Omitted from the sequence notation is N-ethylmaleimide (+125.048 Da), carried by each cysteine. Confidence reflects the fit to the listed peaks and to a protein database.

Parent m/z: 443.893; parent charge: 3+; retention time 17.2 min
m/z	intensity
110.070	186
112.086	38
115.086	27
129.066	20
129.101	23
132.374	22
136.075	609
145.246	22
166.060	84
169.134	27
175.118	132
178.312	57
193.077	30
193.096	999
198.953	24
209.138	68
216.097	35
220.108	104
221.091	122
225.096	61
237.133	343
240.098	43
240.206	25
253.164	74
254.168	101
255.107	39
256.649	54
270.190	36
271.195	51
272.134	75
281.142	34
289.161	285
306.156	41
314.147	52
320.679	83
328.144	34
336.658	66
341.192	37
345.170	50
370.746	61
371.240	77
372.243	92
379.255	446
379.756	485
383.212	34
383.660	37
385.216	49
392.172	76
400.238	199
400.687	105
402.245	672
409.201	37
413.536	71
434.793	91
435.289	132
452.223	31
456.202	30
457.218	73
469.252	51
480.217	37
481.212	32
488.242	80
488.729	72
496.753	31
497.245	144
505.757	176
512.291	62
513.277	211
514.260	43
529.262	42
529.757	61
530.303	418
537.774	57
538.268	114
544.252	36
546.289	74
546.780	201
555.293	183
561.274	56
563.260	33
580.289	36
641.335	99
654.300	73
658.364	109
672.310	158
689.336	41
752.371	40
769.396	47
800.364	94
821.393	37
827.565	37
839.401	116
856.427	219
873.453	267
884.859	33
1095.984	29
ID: GYVHSQQQLNR
ID confidence: confident, 99%
Mods: none | Elemental formula: C56H88N20O18 | Matched intensity: 64% | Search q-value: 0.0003 | Order not fixed by the main ion series: G1-Y2
Peak identities: imm(H) 110.070, imm(R-NH3) 112.086, imm(Y) 136.075, y1 175.118, a2 193.096, internal VH-CO 209.138, internal SQ 216.097, b4-H2O(2+) 220.108, b2 221.091, internal HS 225.096, internal VH 237.133, y2-NH3 272.134, y2 289.161, b6-NH3(2+) 328.144, b6(2+) 336.658, y3-NH3 385.216, b7-NH3(2+) 392.172, b7(2+) 400.687, y3 402.245, internal VHSQ 452.223, b8-NH3(2+) 456.202, b4 457.218, internal HSQQ 481.212, y8-H2O(2+) 496.753, y8-NH3(2+) 497.245, y8(2+) 505.757, y4-H2O 512.291, y4-NH3 513.277, y4 530.303, b5 544.252, y9-H2O(2+) 546.289, y9-NH3(2+) 546.780, y9(2+) 555.293, y5-NH3 641.335, b6-H2O 654.300, y5 658.364, b6 672.310, y6-NH3 769.396, b7 800.364, y7-NH3 856.427, y7 873.453

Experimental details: Organisms in this study: Yarrowia lipolytica and Rhodotorula toruloides. Sample conditions: strain: IFO0880; material: cells; method: label-free data-dependent acquisition, Orbitrap Fusion Lumos. The digestion used trypsin. Fragmentation used: HCD.